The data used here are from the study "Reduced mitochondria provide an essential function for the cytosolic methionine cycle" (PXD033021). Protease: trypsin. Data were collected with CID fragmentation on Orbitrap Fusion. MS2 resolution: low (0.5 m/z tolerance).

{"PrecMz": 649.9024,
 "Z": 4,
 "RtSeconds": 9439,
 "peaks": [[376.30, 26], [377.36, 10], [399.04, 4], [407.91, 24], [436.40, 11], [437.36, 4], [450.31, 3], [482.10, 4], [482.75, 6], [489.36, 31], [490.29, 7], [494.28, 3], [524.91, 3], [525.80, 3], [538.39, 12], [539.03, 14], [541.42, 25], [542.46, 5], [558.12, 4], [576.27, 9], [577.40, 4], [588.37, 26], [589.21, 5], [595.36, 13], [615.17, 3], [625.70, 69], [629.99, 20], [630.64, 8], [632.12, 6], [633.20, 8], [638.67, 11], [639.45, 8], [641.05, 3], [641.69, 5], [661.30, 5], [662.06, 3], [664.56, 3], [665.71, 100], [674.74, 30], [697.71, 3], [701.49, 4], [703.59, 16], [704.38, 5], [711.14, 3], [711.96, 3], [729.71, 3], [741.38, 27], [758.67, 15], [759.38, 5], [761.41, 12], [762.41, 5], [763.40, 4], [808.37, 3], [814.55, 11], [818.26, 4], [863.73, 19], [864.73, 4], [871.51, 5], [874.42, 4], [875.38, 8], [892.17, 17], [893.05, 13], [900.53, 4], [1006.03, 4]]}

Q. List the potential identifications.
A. [TMT6plex]-ALHVLEALVTAPAPIGPEVLK[TMT6plex], 0.99

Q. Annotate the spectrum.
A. 376.30 y(1)+, 407.91 y(5)++, 436.40 y(6)++, 489.36 y(2)+, 490.29 y(2)+ 13C, 539.03 b(8)++, 541.42 y(8)++, 588.37 y(3)+ or b(9)++, 625.70 y(10)++, 629.99 b(10)-H2O++, 665.71 b(11)-H2O++, 674.74 b(11)++, 758.67 b(13)++, 761.41 y(13)++, 814.55 y(5)+, 863.73 b(15)++, 871.51 y(6)+, 892.17 b(16)++